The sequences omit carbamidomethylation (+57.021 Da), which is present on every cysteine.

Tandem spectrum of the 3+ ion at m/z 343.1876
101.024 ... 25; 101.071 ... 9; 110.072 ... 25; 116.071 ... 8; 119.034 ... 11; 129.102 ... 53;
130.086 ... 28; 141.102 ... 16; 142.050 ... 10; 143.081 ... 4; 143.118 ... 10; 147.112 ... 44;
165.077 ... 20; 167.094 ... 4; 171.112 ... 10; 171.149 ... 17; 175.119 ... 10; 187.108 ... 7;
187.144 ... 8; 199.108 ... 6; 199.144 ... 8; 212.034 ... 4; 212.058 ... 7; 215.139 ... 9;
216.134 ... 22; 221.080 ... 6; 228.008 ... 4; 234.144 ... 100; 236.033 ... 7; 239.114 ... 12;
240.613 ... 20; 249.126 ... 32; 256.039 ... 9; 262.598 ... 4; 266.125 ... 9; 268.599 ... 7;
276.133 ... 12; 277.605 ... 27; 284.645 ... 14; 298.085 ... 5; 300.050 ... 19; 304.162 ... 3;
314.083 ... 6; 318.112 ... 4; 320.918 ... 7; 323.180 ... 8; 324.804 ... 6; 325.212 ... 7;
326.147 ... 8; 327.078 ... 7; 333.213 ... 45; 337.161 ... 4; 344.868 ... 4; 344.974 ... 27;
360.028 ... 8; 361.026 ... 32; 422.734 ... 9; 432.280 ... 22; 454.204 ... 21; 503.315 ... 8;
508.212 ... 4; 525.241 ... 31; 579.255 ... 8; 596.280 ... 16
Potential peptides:
1) STHQAAVVSK - confident
Modifications: none | Chemical formula: C43H74N14O15 | Explained intensity: 55% | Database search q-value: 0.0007 | Organism: Mus musculus | Observed mass: 1026.541 Da
Assigned peaks: y1 at 147.112, y2 at 234.144, y3 at 333.213, y4 at 432.280, y5 at 503.315, b3 at 326.147, b4 at 454.204, b5 at 525.241, b6 at 596.280, y1-H2O at 129.102, y1-NH3 at 130.086, y2-H2O at 216.134, b5-NH3 at 508.212, b6-NH3 at 579.255, int(AA) at 143.081, int(AV-CO) at 143.118, int(AV) at 171.112, int(VV-CO) at 171.149, int(VS) at 187.108, int(VV) at 199.144, int(TH) at 239.114, int(HQ) at 266.125, int(HQA) at 337.161, imm Q at 101.071, imm H at 110.072

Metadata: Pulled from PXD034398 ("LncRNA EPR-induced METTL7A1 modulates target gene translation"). Organism of origin: Mus musculus. The study examines how the lncRNA EPR induces Mettl7a1 in mouse mammary gland cells and what METTL7A1 does in the cytoplasm. Mass spectrometry identified proteins co-purifying with FLAG-tagged METTL7A1 in NMuMG cells compared with mock cells, pointing to translation initiation factors and RNA-binding proteins. Anti-FLAG immunoaffinity purification from lysates of NMuMG cells stably expressing FLAG-METTL7A1 or empty vector; proteins analysed by LC-MS/MS on a Q Exactive. Enzyme: trypsin. MS/MS acquired on Q Exactive.